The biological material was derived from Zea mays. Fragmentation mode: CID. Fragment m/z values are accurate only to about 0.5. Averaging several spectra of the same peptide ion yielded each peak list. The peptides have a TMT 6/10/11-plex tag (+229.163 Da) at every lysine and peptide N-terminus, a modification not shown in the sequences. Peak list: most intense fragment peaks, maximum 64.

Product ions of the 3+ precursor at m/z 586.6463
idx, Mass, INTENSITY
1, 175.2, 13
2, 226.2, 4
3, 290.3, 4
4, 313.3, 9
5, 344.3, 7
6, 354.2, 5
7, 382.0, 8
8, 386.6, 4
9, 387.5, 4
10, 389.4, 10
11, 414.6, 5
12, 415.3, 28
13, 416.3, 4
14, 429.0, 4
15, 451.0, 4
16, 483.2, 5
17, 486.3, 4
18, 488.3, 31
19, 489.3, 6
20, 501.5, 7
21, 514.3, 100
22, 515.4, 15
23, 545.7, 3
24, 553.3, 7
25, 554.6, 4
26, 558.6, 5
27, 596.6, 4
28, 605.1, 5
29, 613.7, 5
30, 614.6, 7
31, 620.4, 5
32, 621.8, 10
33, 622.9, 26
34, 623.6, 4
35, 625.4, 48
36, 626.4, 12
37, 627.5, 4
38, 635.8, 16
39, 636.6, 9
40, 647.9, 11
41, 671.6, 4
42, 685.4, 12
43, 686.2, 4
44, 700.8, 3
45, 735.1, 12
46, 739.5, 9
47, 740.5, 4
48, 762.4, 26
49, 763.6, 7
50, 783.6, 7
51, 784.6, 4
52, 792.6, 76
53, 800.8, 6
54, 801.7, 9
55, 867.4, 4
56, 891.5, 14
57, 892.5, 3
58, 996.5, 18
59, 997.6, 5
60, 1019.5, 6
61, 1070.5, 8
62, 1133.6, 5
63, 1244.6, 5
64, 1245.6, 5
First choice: NAVPQQEHHVVDR 0.99
PTMs: only the fixed ones
Chemical formula: C72[13C]4H121N24[15N]O23
Monoisotopic mass: 1756.9172 Da
Bond coverage: 11 of 12
Stretches of unproven order: P4-Q5
Marked peaks:
175.2 y1
290.3 y2
313.3 y5++
344.3 b1
389.4 y3
415.3 b2
416.3 b2 M+1
486.3 a3
488.3 y4
489.3 y4 M+1
514.3 b3
515.4 b3 M+1
622.9 y10++
625.4 y5
626.4 y5 M+1
635.8 b9++
685.4 b10++
735.1 b11++
739.5 b5
740.5 b5 M+1
762.4 y6
763.6 y6 M+1
792.6 b12++
867.4 b6
891.5 y7
892.5 y7 M+1
996.5 b7
997.6 b7 M+1
1019.5 y8
1133.6 b8
1244.6 y10